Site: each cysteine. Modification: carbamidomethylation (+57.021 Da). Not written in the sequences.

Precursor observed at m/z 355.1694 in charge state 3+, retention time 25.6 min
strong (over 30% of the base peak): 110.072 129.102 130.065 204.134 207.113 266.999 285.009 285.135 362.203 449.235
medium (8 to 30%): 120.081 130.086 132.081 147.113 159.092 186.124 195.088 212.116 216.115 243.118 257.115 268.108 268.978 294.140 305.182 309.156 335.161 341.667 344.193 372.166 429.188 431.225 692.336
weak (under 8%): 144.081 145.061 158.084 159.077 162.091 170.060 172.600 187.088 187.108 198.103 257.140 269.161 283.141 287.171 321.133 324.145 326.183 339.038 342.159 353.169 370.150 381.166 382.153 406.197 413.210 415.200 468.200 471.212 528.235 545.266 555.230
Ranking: {"SFHGWSGTGK": "99%"}
Chemical formula: C48H66N14O14; Precursor error: -1.8 ppm; Explained intensity: 55%; Bonds covered: 8 of 9; Protein's organism: Homo sapiens; Neutral mass: 1062.486 Da
Fragment assignments: {"y2": 204.134, "y1-H2O": 129.102, "immonium H": 110.072, "a2": 207.113, "y4": 362.203, "int(FH)": 285.135, "y5": 449.235, "y4-H2O": 344.193, "y3": 305.182, "int(HG)": 195.088, "y2-H2O": 186.124, "y1": 147.113, "y1-NH3": 130.086, "y5-H2O": 431.225, "y5-H2O^2": 216.115, "immonium F": 120.081, "immonium W": 159.092, "b3": 372.166, "y7": 692.336, "b4": 429.188, "y6-H2O^2": 309.156, "int(HGW)": 381.166, "y4-H2O^2": 172.600, "y8^2": 415.200, "int(FHGW)": 528.235, "y2-NH3": 187.108, "int(FH-CO)": 257.140, "y3-H2O": 287.171, "int(HGWS)": 468.200, "int(GT)": 159.077, "int(SG)": 145.061, "y8-H2O^2": 406.197}

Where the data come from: The sample was sourced from Homo sapiens. Which fragmentation method? HCD.